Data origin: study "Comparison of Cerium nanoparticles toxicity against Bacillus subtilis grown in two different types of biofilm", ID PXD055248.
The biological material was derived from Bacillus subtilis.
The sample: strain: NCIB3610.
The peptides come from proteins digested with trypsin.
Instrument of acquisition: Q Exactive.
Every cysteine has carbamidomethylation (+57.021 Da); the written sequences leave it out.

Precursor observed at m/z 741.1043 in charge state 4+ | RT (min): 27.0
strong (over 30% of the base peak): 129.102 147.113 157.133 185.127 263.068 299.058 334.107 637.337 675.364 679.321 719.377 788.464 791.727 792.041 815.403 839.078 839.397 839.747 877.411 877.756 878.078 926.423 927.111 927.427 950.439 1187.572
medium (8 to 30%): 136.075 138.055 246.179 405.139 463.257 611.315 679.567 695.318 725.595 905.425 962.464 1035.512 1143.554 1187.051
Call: LAM(+15.99)DAASSEFYNKEDGKYHLSGEGVVK
ID confidence: 99%
Alternatives: none
PTMs: oxidation on M3; Elemental formula: C129H197N33O45S; Source protein: Enolase (eno, P37869); Protein positions: 239-265; Precursor neutral mass: 2960.388 Da
Assignments: 129.102: y1-18, 136.075: Y immonium, 147.113: y1, 157.133: a2, 185.127: b2, 246.179: y2, 263.068: internal M(+15.99)D, 334.107: internal AM(+15.99)D, 405.139: internal AM(+15.99)DA, 463.257: y9^2, 637.337: y12^2, 675.364: y7, 788.464: y8, 791.727: y21^3, 792.041: b21^3, 815.403: y22^3, 839.078: y23^3, 877.411: y24^3, 926.423: y25^3, 1035.512: y18^2, 1143.554: y20^2, 1187.051: y21^2